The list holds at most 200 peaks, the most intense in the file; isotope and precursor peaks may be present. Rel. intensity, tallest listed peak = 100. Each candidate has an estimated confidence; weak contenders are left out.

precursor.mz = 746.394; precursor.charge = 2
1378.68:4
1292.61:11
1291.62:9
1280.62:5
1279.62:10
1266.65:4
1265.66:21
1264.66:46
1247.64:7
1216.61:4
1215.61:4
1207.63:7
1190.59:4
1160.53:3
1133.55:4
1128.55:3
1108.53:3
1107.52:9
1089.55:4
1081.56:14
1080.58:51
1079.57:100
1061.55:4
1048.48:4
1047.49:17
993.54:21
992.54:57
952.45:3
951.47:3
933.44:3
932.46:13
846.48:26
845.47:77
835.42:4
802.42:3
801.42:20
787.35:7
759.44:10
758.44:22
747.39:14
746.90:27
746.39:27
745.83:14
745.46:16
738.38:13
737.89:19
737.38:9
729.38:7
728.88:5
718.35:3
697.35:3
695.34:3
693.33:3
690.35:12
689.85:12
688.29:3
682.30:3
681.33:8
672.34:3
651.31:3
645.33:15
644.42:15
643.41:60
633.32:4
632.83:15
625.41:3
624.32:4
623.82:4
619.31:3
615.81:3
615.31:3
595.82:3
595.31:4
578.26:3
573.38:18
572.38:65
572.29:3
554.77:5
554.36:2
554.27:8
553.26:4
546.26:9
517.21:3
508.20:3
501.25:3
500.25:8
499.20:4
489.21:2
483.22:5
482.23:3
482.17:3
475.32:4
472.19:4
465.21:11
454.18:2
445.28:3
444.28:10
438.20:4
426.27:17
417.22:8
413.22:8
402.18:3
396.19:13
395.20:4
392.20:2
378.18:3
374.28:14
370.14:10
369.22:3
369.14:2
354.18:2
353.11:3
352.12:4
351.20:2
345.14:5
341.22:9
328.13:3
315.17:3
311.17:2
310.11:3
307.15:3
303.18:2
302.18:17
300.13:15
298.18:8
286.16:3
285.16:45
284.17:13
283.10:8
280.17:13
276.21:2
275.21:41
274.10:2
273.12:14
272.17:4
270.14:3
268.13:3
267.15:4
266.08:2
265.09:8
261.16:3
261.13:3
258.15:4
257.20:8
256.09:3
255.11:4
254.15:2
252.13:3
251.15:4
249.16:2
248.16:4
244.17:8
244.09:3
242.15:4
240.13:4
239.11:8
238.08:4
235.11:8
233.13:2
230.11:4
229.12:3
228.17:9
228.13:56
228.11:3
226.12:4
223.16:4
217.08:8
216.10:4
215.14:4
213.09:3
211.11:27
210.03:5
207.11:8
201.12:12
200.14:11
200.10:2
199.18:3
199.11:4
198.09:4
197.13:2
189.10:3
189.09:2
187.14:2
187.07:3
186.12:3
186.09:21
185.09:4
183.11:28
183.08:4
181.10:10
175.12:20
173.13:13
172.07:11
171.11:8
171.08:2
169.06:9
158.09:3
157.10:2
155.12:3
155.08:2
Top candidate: LNGQSFSDAPTVKK
How sure: high
Molecular formula: C65H106N18O22
Intensity explained: 61%
Measured neutral mass: 1490.773 Da
Order not shown by the fragments: none
Ions assigned: 275.21 (y_2); 374.28 (y_3); 475.32 (y_4); 572.38 (y_5); 643.41 (y_6); 758.44 (y_7); 845.47 (y_8); 992.54 (y_9); 1079.57 (y_10); 1207.63 (y_11); 1264.66 (y_12); 632.83 (y_12^2+); 689.85 (y_13^2+); 228.13 (b_2); 285.16 (b_3); 413.22 (b_4); 500.25 (b_5); 257.20 (y_2-H2O); 554.36 (y_5-H2O); 625.41 (y_6-H2O); 1061.55 (y_10-H2O); 1190.59 (y_11-NH3); 595.31 (y_11-H2O^2+); 623.82 (y_12-H2O^2+); 211.11 (b_2-NH3); 267.15 (b_3-H2O); 268.13 (b_3-NH3); 395.20 (b_4-H2O); 396.19 (b_4-NH3); 482.23 (b_5-H2O); 483.22 (b_5-NH3); 200.14 (a_2); 737.38 (precursor-H2O^2+); 158.09 (internal-GQ-CO); 171.11 (internal-PT-CO); 172.07 (internal-NG); 173.13 (internal-TV-CO); 181.10 (internal-PT-H2O); 183.11 (internal-TV-H2O); 186.09 (internal-GQ); 187.07 (internal-DA); 198.09 (internal-QS-H2O); 199.11 (internal-PT); 201.12 (internal-TV); 207.11 (internal-SF-CO); 216.10 (internal-QS); 228.17 (internal-VK); 235.11 (internal-SF); 252.13 (internal-APT-H2O); 255.11 (internal-GQS-H2O); 270.14 (internal-APT); 273.12 (internal-GQS); 280.17 (internal-PTV-H2O); 298.18 (internal-PTV); 300.13 (internal-NGQ); 369.22 (internal-APTV); 426.27 (internal-PTVK); 276.21 (y_2 isotope); 286.16 (b_3 isotope); 501.25 (b_5 isotope); 573.38 (y_5 isotope); 595.82 (y_11-H2O^2+ isotope); 644.42 (y_6 isotope); 690.35 (y_13^2+ isotope); 759.44 (y_7 isotope); 846.48 (y_8 isotope); 993.54 (y_9 isotope); 1080.58 (y_10 isotope); 1265.66 (y_12 isotope)

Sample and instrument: Proteins were proteolysed with trypsin. Measured on Q Exactive.